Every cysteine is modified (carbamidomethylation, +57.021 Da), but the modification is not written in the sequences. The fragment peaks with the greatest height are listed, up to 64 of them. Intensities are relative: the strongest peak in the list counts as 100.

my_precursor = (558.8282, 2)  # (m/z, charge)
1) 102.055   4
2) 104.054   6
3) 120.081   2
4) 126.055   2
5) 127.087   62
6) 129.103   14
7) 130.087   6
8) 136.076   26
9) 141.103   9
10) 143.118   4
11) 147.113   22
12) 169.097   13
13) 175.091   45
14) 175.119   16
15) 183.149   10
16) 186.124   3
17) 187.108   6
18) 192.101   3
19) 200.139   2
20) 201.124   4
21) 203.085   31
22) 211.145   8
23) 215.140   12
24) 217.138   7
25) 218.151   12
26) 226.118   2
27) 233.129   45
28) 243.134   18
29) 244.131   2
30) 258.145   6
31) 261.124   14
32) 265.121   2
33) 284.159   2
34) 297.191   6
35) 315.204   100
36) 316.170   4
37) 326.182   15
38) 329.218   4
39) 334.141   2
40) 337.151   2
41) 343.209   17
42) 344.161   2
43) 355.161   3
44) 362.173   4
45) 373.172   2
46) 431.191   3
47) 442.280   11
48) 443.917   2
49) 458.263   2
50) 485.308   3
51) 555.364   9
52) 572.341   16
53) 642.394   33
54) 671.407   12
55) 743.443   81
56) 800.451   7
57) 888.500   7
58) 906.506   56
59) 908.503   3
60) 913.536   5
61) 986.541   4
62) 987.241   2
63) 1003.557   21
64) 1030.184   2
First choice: IPYTSIVPAR, probability 0.99
Modifications: none
Molecular formula: C52H85N13O14
Calculated mass: 1115.6339 Da
Precursor error: +7.1 ppm
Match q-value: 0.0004
From protein: Formate--tetrahydrofolate ligase (fhs, A0AA87TF99)
Protein positions: 40-49
Labelled peaks:
* 136.08 = immonium Y
* 175.12 = y1
* 183.15 = a2
* 211.15 = b2
* 326.18 = y3-NH3
* 343.21 = y3
* 344.16 = int. PYT-H2O
* 362.17 = int. PYT
* 442.28 = y4
* 555.36 = y5
* 642.39 = y6
* 743.44 = y7
* 888.50 = y8-H2O
* 906.51 = y8
* 986.54 = y9-NH3
* 1003.56 = y9
Another precursor seems to contribute: AMLEVSGIPAK (2+, m/z 558.31): y1 147.11, b2 203.09, y2 218.15, y3 315.20, b3 316.17, y5 485.31, y6 572.34, y7 671.41, y8 800.45, y9 913.54

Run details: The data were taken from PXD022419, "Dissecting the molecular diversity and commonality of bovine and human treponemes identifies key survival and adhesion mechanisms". Protein digestion was performed with trypsin. What were the spectra measured on? Q Exactive.